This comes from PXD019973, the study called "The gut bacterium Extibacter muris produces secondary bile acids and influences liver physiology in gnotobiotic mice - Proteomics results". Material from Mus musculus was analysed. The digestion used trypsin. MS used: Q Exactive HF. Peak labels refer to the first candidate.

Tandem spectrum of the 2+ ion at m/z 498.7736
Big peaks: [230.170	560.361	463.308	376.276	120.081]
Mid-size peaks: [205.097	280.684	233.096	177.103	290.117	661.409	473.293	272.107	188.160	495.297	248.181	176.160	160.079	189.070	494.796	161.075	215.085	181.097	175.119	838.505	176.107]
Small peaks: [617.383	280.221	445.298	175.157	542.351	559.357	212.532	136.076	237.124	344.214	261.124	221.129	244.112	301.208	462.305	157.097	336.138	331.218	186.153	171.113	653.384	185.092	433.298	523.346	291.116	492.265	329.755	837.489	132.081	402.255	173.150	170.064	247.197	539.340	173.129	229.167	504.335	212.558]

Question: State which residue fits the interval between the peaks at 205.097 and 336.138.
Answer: The distance between the peaks is 131.041, which fits the residue mass of methionine (M), 131.040.

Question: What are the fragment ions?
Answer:
120.081 → imm(F)
157.097 → int. PS-CO
161.075 → int. GM-CO
177.103 → a2
185.092 → int. PS
189.070 → int. GM
205.097 → b2
215.085 → int. MT-H2O
230.170 → intact tag
233.096 → int. MT
272.107 → int. GMT-H2O
290.117 → int. GMT
336.138 → b3
376.276 → y1
445.298 → y2-H2O
463.308 → y2
542.351 → y3-H2O
560.361 → y3
661.409 → y4

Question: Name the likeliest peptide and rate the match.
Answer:
1. FGMTPSK[+229.1629] [very likely]

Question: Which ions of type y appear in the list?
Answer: y1, y2, y3 and y4.

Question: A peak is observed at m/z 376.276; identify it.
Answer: m/z 376.276 = y1; the last residue (K), charge 1+.

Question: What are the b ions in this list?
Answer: b2 and b3.

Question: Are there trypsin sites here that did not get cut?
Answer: None were missed.